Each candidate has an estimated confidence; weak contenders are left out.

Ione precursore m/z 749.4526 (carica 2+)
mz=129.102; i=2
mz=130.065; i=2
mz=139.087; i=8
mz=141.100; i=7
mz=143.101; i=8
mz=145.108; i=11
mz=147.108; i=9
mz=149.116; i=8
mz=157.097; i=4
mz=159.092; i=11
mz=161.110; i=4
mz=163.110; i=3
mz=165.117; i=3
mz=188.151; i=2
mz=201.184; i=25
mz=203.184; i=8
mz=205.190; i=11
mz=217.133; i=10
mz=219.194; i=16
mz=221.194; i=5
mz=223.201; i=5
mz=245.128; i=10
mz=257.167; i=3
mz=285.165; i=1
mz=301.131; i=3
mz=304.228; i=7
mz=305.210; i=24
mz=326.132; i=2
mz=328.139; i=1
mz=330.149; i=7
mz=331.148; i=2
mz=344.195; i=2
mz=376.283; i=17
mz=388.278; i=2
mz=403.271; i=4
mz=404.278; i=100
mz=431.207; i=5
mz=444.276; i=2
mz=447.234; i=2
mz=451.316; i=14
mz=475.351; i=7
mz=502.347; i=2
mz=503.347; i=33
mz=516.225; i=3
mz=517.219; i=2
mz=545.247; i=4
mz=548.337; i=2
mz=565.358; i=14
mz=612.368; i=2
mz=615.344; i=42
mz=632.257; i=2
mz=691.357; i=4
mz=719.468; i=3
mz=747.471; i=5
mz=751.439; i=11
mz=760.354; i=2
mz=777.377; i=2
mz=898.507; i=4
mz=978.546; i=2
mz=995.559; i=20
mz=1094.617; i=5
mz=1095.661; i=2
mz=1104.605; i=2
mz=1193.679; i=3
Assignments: b1 (404.28), b2 (503.35), tag ion (305.21), y5 (995.56), a1 (376.28), y1 (451.32), y2 (565.36), imm(W) (159.09), y3 (751.44), PF internal (245.13), PF-CO internal (217.13), a2 (475.35), PFW internal (431.21), y6 (1094.62), b4 (747.47), PFWN internal (545.25), y4 (898.51), a4 (719.47), VPF internal (344.20), y5-NH3 (978.55), y2-NH3 (548.34)
Likeliest peptide: [iTRAQ8plex]-VVPFWNK[iTRAQ8plex]
Match confidence: 0.99
Modified residues: an iTRAQ 8-plex tag on the N-terminus and an iTRAQ 8-plex tag on K7 | Theoretical neutral mass: 1496.8965 Da | Bonds covered: 6 of 6 | Stretches of unproven order: none

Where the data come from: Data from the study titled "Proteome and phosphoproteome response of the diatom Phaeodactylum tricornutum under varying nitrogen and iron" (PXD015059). The sample was prepared from Phaeodactylum tricornutum. Sample conditions: material: cells. The proteins were cleaved with trypsin. The mass spectrometer used for acquisition was LTQ Orbitrap Velos.